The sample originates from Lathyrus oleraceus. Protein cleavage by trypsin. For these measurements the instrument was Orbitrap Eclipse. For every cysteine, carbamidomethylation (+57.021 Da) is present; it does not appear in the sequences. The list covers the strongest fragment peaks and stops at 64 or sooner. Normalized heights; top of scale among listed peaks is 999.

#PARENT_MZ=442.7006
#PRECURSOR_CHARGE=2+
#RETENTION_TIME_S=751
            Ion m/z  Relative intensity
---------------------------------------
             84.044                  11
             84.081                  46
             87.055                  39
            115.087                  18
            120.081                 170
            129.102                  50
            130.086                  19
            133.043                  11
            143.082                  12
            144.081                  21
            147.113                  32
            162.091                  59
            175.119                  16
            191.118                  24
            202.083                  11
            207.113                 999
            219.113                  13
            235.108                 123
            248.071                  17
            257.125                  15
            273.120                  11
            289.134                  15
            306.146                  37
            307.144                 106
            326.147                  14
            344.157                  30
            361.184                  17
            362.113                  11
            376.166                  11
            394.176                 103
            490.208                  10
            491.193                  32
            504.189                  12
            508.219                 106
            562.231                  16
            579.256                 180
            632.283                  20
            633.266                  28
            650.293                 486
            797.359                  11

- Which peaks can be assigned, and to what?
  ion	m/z
y1 +K	147.113
y2 +C	307.144
y3 +S	394.176
y4 +N	508.219
y5 +A	579.256
y6 +A	650.293
y7 +F	797.359
b2 +SF	235.108
b3 +A	306.146
y1-H2O	129.102
y1-NH3	130.086
y2-H2O	289.134
y3-H2O	376.166
y4-H2O	490.208
y4-NH3	491.193
y5-NH3	562.231
y6-H2O	632.283
y6-NH3	633.266
a2	207.113
AA-CO internal	115.087
AA internal	143.082
FA-CO internal	191.118
NS internal	202.083
FA internal	219.113
SC internal	248.071
AAN internal	257.125
ANS internal	273.120
AANS internal	344.157
NSC internal	362.113
imm. K-NH3	84.081
imm. N	87.055
imm. F	120.081
imm. C(cam)	133.043

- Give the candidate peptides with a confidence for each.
  SFAANSCK
Confidence in the match: high
Runners-up: none

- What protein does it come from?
  Ketoreductase domain-containing protein (KIW84_052652, A0A9D5AHQ7, Pisum sativum), residues 32 to 39.

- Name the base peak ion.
  The ion observed at m/z 207.113 is a2. It represents the first 2 residues (SF), charge 1+, minus CO.